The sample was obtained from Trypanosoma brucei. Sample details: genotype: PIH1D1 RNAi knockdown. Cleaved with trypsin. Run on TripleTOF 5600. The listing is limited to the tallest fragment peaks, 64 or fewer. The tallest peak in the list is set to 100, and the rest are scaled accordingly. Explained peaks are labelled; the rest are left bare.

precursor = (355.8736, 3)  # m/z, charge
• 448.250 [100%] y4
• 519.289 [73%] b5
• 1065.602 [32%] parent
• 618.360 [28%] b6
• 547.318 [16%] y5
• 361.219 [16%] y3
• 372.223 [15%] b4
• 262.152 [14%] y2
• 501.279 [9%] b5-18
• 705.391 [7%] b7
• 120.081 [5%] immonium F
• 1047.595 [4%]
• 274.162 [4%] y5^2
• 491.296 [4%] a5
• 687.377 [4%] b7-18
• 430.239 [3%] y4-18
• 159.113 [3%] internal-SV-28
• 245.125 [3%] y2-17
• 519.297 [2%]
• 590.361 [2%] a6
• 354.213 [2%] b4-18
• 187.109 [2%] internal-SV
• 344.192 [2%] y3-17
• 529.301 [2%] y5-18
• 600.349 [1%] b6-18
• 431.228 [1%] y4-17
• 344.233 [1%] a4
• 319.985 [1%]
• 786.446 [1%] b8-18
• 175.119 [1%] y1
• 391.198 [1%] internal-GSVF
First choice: KGSVFVSVSR - very strong, 99%
Modified residues: none; Formula: C47H80N14O14; Monoisotopic mass: 1064.5978 Da; Intensity explained: 98%; Backbone bonds with an ion: 6 of 9; Protein: RNA-binding protein ZCH321 (ZCH321, Q57Y77); Organism: Trypanosoma brucei; Precursor neutral mass: 1064.599 Da